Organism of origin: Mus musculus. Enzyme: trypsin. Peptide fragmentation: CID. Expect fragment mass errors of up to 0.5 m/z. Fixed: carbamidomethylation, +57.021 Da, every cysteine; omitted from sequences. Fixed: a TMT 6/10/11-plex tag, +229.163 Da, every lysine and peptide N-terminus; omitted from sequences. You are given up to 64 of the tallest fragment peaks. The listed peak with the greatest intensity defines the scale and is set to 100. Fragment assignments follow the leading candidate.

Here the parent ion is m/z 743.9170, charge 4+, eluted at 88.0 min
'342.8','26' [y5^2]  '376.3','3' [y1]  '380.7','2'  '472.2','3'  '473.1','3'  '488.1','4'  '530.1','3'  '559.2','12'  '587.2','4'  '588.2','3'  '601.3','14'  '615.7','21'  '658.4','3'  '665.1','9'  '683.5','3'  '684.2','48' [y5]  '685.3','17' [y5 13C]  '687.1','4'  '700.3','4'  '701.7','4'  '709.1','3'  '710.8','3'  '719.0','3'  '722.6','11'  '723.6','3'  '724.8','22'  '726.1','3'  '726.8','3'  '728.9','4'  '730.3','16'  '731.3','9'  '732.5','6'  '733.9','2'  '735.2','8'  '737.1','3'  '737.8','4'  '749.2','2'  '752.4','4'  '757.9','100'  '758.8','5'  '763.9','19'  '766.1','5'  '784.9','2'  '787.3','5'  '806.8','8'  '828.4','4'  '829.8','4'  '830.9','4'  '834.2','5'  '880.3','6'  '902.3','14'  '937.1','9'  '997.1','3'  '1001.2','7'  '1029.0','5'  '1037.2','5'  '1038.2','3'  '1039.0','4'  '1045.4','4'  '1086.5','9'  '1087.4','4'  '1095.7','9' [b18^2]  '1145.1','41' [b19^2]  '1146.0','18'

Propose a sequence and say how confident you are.
LRDLLYAQGLGDITDTNTVPGGPK
Reliability: 0.99

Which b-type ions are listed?
b18 and b19.